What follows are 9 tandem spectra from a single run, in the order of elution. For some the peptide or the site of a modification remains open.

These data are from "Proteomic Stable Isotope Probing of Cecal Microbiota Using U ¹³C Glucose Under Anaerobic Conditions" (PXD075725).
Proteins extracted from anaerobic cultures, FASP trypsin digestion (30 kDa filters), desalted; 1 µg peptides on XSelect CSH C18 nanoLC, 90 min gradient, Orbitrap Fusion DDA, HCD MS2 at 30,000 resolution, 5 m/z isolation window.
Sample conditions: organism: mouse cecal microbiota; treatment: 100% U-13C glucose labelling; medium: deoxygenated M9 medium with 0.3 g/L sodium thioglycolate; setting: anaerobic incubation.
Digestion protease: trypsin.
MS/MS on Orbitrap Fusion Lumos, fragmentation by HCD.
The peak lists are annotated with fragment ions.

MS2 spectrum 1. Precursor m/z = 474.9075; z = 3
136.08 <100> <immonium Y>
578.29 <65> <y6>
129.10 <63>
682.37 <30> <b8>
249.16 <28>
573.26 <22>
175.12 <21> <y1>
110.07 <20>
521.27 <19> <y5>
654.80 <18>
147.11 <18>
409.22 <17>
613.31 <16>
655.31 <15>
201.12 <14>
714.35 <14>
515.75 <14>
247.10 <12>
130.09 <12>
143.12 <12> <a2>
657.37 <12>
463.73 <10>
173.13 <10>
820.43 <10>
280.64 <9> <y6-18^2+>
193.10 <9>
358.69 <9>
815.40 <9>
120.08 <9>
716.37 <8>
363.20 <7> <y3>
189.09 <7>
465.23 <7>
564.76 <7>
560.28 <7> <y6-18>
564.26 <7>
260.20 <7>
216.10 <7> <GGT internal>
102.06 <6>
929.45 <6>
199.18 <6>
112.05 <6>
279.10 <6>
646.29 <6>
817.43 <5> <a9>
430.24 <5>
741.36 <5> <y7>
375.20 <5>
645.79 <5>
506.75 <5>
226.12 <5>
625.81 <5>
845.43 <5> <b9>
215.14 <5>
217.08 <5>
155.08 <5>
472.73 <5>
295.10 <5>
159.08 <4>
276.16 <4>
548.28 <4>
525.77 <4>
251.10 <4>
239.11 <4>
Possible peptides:
1. IGRGPGSGYGGTSTR | 90%

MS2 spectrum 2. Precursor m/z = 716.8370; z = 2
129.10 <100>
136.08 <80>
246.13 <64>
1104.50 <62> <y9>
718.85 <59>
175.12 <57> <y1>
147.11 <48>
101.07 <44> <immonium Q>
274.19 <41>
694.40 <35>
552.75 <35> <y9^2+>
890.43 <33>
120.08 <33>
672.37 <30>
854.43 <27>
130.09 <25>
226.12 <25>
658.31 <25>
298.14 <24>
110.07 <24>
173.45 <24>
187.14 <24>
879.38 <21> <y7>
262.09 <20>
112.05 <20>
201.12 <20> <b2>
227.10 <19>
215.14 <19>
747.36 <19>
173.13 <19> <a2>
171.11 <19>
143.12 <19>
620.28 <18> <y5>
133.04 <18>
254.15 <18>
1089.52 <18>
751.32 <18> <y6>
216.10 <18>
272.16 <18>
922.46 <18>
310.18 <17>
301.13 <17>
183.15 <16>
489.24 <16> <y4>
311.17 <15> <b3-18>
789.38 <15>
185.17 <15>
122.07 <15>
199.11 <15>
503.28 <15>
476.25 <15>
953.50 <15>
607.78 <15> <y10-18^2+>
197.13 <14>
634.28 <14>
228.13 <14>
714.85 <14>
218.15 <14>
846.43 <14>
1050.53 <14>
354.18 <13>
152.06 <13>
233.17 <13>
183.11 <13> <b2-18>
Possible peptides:
1. LSQPQQMMAQDR | 99%

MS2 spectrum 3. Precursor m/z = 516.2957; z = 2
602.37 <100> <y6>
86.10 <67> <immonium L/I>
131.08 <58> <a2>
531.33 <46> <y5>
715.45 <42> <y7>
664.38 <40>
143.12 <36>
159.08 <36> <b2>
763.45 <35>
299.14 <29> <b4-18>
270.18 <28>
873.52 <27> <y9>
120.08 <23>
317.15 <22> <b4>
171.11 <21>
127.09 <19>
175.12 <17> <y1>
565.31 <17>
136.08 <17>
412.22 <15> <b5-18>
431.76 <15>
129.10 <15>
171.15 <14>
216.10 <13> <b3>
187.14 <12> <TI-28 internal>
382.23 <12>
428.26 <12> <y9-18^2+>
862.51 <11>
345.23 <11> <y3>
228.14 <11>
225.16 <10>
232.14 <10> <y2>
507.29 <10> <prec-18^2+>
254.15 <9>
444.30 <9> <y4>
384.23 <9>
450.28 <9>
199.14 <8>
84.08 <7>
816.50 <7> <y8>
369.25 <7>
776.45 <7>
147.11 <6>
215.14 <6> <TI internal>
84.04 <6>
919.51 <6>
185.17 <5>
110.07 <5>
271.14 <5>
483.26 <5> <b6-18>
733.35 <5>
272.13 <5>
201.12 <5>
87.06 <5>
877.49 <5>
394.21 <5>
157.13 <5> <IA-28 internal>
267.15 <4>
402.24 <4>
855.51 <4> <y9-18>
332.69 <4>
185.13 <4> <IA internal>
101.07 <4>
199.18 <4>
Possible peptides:
1. SAGTIASVIGR | 99%
Probably mixed in: GLVVVDFKR/2 at m/z 516.81, with b2 (171.11); b3 (270.18); b4 (369.25); y3 (450.28); y4 (565.31); y5 (664.38); y6 (763.45); y7 (862.51)

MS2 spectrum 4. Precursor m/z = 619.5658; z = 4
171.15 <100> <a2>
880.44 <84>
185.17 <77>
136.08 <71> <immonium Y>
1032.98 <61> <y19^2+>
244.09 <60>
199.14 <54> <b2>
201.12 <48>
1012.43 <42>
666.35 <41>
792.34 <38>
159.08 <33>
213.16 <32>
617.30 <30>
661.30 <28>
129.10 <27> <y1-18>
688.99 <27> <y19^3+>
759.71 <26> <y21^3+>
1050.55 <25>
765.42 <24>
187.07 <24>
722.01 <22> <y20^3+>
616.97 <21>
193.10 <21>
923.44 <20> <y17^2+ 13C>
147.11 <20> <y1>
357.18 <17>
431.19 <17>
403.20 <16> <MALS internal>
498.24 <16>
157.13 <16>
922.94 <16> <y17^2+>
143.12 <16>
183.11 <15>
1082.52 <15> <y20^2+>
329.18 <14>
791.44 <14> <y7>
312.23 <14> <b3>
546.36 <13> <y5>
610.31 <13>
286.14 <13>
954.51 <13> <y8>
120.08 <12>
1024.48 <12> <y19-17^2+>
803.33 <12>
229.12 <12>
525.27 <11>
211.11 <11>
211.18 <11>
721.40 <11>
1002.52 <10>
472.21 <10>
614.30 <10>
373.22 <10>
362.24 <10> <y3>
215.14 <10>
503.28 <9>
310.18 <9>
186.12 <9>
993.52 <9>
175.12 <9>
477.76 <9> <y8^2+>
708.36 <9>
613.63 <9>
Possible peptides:
1. VVIVGYADKDTGTSDYNMALSKK | 90%
Probably mixed in: DAGLDVYEQVK/2 at m/z 618.81, with b2 (187.07); b3 (244.09); b4 (357.18); b5 (472.21); y4 (503.28); y5 (666.35); y6 (765.42); y7 (880.44); y8 (993.52); y9 (1050.55)

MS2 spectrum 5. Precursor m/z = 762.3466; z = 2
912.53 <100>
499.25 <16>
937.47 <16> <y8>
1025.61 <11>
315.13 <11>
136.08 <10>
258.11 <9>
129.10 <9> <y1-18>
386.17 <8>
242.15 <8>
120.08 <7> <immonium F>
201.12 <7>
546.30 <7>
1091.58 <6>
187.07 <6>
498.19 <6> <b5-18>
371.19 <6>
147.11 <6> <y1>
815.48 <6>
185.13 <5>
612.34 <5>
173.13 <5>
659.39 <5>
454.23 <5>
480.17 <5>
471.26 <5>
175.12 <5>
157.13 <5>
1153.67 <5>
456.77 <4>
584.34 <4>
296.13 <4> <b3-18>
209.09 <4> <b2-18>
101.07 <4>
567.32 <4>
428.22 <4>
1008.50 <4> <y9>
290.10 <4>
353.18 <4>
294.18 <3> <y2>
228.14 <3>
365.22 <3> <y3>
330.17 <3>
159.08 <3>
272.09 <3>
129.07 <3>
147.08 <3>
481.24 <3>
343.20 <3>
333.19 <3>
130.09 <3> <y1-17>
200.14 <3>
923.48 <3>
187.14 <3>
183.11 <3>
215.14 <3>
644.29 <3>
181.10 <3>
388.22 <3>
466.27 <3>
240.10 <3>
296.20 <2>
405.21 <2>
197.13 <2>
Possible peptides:
1. EPSSDAPMC[+57.0215]ALAFK | 90%

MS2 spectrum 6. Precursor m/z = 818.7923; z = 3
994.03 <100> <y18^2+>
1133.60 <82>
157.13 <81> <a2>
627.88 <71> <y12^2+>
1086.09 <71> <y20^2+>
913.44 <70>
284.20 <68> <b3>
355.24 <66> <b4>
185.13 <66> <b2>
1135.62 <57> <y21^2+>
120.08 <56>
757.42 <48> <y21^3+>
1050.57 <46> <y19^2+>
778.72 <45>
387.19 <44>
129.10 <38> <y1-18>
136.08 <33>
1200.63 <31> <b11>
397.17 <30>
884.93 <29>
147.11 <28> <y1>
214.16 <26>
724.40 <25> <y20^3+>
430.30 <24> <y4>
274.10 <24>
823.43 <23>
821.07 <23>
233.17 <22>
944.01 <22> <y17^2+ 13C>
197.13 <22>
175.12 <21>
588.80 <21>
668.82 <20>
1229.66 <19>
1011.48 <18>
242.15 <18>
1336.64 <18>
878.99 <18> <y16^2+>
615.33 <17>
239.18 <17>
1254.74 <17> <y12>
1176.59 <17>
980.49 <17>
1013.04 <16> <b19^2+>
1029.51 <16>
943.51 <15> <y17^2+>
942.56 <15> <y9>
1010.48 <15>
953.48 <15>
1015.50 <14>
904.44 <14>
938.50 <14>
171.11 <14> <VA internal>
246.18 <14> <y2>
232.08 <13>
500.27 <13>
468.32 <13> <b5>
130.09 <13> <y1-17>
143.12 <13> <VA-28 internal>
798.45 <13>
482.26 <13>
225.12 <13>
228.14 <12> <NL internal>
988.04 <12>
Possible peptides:
1. ALVAITEC[+57.0215]VKDPSKGNLLDLAVK | 99%

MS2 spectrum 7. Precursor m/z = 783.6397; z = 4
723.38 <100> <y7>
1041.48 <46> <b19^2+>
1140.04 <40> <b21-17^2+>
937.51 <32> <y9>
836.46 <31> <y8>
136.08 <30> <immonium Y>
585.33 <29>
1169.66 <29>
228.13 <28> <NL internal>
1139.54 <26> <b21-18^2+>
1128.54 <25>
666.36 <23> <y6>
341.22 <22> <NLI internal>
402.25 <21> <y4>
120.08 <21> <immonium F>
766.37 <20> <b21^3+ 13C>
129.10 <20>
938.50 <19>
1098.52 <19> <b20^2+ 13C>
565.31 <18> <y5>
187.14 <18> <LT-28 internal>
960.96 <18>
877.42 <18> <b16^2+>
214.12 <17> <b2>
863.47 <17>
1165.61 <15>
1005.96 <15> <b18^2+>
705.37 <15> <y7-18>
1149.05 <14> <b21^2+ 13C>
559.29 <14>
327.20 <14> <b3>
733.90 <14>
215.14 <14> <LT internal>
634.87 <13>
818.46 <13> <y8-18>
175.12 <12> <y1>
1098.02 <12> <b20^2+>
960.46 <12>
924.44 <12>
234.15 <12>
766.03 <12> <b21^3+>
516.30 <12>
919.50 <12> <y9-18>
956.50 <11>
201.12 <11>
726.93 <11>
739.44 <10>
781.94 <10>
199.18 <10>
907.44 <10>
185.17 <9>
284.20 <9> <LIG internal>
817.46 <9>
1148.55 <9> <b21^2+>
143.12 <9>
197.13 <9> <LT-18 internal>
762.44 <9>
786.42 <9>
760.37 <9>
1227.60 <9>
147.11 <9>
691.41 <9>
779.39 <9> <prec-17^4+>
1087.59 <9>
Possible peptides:
1. VNLIGEHTDYNGGHVFPC[+57.0215]ALTIGTYGVAR | 90%

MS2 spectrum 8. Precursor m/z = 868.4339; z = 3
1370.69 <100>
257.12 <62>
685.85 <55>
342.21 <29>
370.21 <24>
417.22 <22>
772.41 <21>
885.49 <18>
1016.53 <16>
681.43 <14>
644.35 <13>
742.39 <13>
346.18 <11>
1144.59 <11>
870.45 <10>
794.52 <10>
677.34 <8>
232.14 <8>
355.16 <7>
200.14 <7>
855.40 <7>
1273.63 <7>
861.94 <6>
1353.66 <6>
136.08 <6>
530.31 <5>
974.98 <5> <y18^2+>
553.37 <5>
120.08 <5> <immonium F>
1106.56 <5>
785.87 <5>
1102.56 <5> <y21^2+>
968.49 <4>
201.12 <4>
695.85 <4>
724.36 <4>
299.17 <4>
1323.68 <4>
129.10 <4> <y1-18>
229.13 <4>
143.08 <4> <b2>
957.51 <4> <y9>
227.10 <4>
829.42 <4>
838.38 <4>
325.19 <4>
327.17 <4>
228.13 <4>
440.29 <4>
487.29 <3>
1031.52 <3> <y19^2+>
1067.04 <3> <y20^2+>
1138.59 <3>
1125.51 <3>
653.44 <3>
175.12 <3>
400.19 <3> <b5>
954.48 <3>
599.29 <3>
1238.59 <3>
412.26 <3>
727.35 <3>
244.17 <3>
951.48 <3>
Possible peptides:
1. AADAAAAIGEGLQSFC[+57.0215]IPGSVADQRK | 60%
2. another sequence or form | 40%

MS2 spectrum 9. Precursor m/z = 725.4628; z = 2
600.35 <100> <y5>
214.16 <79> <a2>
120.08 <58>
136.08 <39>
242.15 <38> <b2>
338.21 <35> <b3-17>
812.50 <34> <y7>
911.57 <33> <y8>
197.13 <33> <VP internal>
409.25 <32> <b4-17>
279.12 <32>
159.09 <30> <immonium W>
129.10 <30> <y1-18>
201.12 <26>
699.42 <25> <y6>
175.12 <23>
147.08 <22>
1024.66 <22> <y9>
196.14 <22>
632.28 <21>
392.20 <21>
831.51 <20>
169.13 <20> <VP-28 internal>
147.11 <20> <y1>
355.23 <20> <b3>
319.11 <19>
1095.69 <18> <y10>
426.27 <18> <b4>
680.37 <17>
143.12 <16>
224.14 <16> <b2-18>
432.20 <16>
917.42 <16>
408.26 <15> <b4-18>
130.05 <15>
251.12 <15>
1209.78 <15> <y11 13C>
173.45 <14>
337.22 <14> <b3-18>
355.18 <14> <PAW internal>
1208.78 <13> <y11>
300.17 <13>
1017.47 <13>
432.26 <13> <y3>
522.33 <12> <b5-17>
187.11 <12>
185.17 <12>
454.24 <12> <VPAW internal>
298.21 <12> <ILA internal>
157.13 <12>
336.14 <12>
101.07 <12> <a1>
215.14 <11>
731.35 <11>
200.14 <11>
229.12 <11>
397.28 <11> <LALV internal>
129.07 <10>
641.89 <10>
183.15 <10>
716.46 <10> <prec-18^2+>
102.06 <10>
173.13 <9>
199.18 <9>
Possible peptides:
1. QILALVLVPAWVK | 99%